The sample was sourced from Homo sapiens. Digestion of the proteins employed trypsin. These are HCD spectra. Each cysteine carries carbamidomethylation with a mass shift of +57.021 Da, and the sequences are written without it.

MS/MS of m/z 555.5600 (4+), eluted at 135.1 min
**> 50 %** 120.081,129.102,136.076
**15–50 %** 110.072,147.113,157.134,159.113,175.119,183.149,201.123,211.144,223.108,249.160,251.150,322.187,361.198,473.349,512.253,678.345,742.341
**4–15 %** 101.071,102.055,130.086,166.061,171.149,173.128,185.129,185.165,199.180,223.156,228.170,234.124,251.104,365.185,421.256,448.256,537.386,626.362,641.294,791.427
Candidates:
  LHAVVTKEPIYIITEFM(+15.99)AK | confident, 99%
Modified residues: oxidation on M17
Formula: C104H167N23O28S
Cleavages seen: 9 of 18
Protein: Tyrosine-protein kinase HCK (HCK, P08631)
Taxon: Homo sapiens
Ions assigned: 102.055 is immonium E | 110.072 is immonium H | 120.081 is immonium F | 129.102 is y1-H2O | 130.086 is y1-NH3 | 136.076 is immonium Y | 147.113 is y1 | 183.149 is int PI-CO | 201.123 is y2-NH3 | 211.144 is int PI | 223.156 is a2 | 251.150 is b2 | 322.187 is b3 | 365.185 is y3 | 421.256 is b4 | 448.256 is y4-CH4SO | 512.253 is y4 | 626.362 is b11²⁺ | 641.294 is y5 | 678.345 is y6-CH4SO | 742.341 is y6 | 791.427 is y7-CH4SO